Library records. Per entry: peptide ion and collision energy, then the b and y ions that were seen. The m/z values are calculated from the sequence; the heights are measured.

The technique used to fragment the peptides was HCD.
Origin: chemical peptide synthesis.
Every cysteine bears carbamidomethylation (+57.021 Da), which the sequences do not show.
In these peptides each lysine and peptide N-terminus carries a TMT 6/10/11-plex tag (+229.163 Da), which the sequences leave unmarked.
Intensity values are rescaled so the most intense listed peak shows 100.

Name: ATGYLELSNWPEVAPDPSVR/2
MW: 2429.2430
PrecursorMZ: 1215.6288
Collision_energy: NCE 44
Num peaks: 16
175.119 26 y1
274.187 3 y2
301.207 15 b1
361.219 2 y3
402.255 9 b2
458.272 100 y4
459.276 36 b3
622.340 24 b4
735.424 13 b5
741.389 1 y7
840.457 1 y8
864.466 21 b6
977.551 6 b7
1064.583 3 b8
1066.553 2 y10
1178.625 4 b9

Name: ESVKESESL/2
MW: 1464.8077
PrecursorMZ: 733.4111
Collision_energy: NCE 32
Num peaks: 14
219.134 2 y2
359.213 25 b1
446.245 8 b2
451.789 11 b4^2
516.310 39 b5^2
545.313 10 b3
559.827 19 b6^2
624.348 100 b7^2
667.864 50 b8^2
902.571 2 b4
921.509 9 y6
1020.577 5 y7
1107.609 16 y8
1247.688 2 b7

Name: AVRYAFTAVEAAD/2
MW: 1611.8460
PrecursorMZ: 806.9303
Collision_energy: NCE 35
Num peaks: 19
134.045 4 y1
205.082 8 y2
276.119 2 y3
301.207 4 b1
400.276 2 b2
469.276 4 b6^2
519.800 14 b7^2
555.319 41 b8^2
556.377 1 b3
604.853 39 b9^2
669.374 100 b10^2
704.893 41 b11^2
740.411 10 b12^2
937.546 2 b6
1038.593 3 b7
1109.630 11 b8
1208.699 6 b9
1337.741 7 b10
1408.779 2 b11

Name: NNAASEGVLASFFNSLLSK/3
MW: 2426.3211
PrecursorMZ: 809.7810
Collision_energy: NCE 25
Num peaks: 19
376.276 51 y1
463.308 100 y2
576.392 72 y3
600.330 10 b4
687.362 19 b5
689.476 18 y4
776.508 21 y5
816.405 13 b6
873.426 10 b7
890.551 30 y6
972.495 47 b8
1037.619 35 y7
1085.579 18 b9
1156.616 30 b10
1184.688 12 y8
1243.648 15 b11
1271.720 13 y9
1390.716 7 b12
1537.785 8 b13

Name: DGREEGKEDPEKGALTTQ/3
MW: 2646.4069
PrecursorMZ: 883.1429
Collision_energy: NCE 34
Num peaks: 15
147.076 5 y1
248.124 3 y2
345.197 8 b1
408.706 2 b5^2
558.320 1 b3
615.846 1 b7^2
680.367 5 b8^2
687.362 2 b4
737.881 100 b9^2
816.405 3 b5
916.512 1 y13^2
947.572 4 y7
1152.116 1 y17^2
1173.668 24 y9
1474.754 4 b9

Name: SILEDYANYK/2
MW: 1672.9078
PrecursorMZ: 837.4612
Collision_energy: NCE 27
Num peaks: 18
317.202 39 b1
376.276 45 y1
430.286 52 b2
539.339 24 y2
543.370 44 b3
653.382 26 y3
672.413 39 b4
724.419 27 y4
787.440 100 b5
887.482 82 y5
950.503 16 b6
1002.509 23 y6
1021.540 12 b7
1131.552 21 y7
1135.583 10 b8
1244.636 20 y8
1298.647 9 b9
1357.720 7 y9

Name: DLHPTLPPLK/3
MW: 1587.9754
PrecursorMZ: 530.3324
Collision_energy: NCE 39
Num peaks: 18
293.710 43 y3^2
298.174 27 b3^2
342.236 86 y4^2
345.197 24 b1
346.700 7 b4^2
376.276 39 y1
397.224 25 b5^2
453.766 3 b6^2
458.281 48 b2
489.360 22 y2
502.292 2 b7^2
586.413 87 y3
595.340 100 b3
683.465 91 y4
692.393 2 b4
793.441 5 b5
796.549 4 y5
906.525 4 b6

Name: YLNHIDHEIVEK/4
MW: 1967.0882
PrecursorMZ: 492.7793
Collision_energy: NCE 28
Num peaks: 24
302.697 3 y3^2
374.868 2 b7^3
376.276 13 y1
379.213 3 b4^2
417.882 16 b8^3
450.252 1 y9^3
455.577 8 b9^3
488.267 4 y10^3
488.600 2 b10^3
492.290 100 y6^2
493.269 11 b6^2
505.318 35 y2
506.318 8 b2
561.798 14 b7^2
604.387 23 y3
606.345 2 y8^2
620.361 4 b3
626.320 39 b8^2
682.862 13 b9^2
717.471 2 y4
732.396 1 b10^2
757.419 1 b4
870.503 1 b5
985.530 1 b6